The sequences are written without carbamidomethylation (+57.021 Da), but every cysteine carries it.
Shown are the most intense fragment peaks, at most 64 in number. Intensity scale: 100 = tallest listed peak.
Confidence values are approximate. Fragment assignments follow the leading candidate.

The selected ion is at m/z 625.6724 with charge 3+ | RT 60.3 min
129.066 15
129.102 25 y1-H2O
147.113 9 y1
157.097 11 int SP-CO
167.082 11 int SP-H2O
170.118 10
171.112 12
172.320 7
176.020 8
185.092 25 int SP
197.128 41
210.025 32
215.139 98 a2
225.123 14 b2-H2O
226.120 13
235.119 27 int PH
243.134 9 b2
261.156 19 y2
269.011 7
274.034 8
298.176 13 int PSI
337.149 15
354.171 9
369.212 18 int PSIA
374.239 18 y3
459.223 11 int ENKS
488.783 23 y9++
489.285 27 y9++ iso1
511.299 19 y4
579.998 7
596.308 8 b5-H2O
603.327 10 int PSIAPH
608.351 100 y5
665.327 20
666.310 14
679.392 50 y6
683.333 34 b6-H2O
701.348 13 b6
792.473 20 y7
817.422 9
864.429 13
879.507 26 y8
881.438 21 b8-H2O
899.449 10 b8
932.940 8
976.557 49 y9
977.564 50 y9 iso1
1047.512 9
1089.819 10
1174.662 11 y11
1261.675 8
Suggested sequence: EIENKSPTPSIAPHLNK
ID confidence: 99%
PTMs: none
Chemical formula: C82H135N23O27
Monoisotopic mass: 1873.9898 Da
Share of listed intensity explained: 74%

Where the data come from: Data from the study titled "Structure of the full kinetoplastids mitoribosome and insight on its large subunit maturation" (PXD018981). The study's record names Leishmania tarentolae and Trypanosoma cruzi cruzi. Protease for the digest: trypsin. Measured on Q Exactive.